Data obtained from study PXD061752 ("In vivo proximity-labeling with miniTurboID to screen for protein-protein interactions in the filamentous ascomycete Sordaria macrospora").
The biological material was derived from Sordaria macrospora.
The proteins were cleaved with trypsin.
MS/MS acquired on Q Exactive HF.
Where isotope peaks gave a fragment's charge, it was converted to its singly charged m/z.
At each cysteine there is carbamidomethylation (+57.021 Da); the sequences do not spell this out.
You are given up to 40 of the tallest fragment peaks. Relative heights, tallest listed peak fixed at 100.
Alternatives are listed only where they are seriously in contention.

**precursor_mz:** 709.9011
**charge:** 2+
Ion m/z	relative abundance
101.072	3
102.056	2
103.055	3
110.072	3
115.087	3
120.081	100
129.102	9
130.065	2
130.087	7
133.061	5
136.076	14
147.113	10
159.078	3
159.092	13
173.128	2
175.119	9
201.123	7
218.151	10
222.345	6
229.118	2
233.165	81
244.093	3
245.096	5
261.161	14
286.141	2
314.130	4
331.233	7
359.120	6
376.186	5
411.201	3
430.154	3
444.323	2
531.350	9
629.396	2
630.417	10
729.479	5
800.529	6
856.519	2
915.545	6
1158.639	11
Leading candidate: FIDQDAVVSILAK - 99%
Theoretical neutral mass: 1417.7817 Da; Precursor mass error: +4.2 ppm; Backbone bonds with an ion: 11 of 12; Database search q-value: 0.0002; Protein match: Uncharacterized protein (SMACR_05922, A0A8S9A0C2); Precursor neutral mass: 1417.788 Da; Residues the ladder does not order: F1-I2
Assignments: 147.11: y1, 218.15: y2, 331.23: y3, 444.32: y4, 531.35: y5, 630.42: y6, 729.48: y7, 800.53: y8, 915.55: y9, 1158.64: y11, 261.16: b2, 376.19: b3, 129.10: y1-H2O, 130.09: y1-NH3, 201.12: y2-NH3, 233.17: a2, 229.12: internal-ID, 244.09: internal-DQ, 286.14: internal-DAV, 359.12: internal-DQD, 430.15: internal-DQDA, 101.07: Q immonium, 120.08: F immonium